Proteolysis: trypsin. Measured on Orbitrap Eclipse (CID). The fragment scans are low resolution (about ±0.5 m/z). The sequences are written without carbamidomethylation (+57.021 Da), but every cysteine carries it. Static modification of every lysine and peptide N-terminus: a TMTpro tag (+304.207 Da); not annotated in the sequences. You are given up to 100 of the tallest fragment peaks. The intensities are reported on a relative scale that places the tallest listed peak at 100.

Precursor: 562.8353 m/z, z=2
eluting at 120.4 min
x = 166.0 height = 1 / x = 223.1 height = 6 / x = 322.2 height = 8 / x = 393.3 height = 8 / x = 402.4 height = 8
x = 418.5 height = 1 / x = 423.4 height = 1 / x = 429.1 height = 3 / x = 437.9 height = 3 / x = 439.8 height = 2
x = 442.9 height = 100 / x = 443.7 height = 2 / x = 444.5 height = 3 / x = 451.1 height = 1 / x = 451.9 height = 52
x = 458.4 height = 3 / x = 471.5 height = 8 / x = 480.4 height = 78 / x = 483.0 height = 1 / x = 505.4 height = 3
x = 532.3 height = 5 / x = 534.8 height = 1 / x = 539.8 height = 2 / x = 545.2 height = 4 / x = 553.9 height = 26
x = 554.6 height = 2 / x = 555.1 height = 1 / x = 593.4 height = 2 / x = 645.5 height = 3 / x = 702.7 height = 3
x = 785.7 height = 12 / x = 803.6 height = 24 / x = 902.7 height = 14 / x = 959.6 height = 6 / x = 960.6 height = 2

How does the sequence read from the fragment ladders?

Precursor at m/z 562.8353 and 2+, hence neutral mass 1123.656 Da.

y series, read from the C-terminus, beginning at water plus a proton (19.018):
y2 223.1: +204.1 = maybe F + G, or G + M(+15.99); order not shown
y3 322.2: +99.1 = V
y5 480.4: +158.2 = maybe A + S, or G + T; order not shown
y6 593.4: +113.0 = L/I
Between the last y ion and the whole peptide (MH+): 531.3 = maybe A + R, or L/I + N, or Q + V, after taking off the terminal +304.21; order not shown

The b ladder begins at 1.007 (a proton) and is read from the N-terminus:
b2 532.3: +531.3 = maybe A + R, or L/I + N, or Q + V, after taking off the terminal +304.21; order not shown
b3 645.5: +113.2 = L/I
b4 702.7: +57.2 = G
b5 803.6: +100.9 = T
b6 902.7: +99.1 = V
b7 959.6: +56.9 = G
From the final b ion to the full peptide (MH+, water subtracted): 147.1 = F

From these steps alone: <gap 531.3>LGTVGF. Each L may be isoleucine.

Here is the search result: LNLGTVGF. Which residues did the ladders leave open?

531.3: (+304.21)-LN, 531.334 by calculation
Peptide mass: 1123.656 Da (calculated).

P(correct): 0.99
Matched peaks: [(223.1, "y2"), (322.2, "y3"), (480.4, "y5"), (532.3, "b2"), (553.9, "precursor-H2O++"), (593.4, "y6"), (645.5, "b3"), (702.7, "b4"), (803.6, "b5"), (902.7, "b6"), (959.6, "b7"), (960.6, "b7 isotope")]